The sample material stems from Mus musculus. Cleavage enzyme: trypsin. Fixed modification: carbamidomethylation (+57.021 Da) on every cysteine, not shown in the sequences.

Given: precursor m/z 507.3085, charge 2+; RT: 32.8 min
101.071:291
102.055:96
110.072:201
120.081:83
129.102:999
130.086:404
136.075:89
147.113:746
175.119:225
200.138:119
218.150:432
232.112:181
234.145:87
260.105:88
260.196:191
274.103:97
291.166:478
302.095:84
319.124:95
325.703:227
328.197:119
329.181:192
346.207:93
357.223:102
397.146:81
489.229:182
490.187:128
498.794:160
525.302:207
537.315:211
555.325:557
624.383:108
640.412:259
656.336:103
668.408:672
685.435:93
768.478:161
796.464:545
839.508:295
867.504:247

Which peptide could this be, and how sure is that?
{"RVTPTLQAK": "99%"}

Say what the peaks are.
101.07: imm(Q), 129.10: y1-H2O, 130.09: y1-NH3, 147.11: y1, 200.14: y2-H2O, 218.15: y2, 325.70: b6-H2O²⁺, 328.20: y3-H2O, 329.18: y3-NH3, 346.21: y3, 357.22: b3, 498.79: prec-NH3²⁺, 537.32: b5-H2O, 555.33: b5, 640.41: a6, 668.41: b6, 796.46: b7, 839.51: a8, 867.50: b8

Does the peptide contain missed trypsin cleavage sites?
It contains 1, located after R1.

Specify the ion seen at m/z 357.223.
mz=357.223; ion=b3; description=the first 3 residues (RVT), charge 1+

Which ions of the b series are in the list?
b3, b5, b6, b7 and b8.

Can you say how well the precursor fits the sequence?
Theoretical m/z = 507.3087, thus error = -0.5 ppm.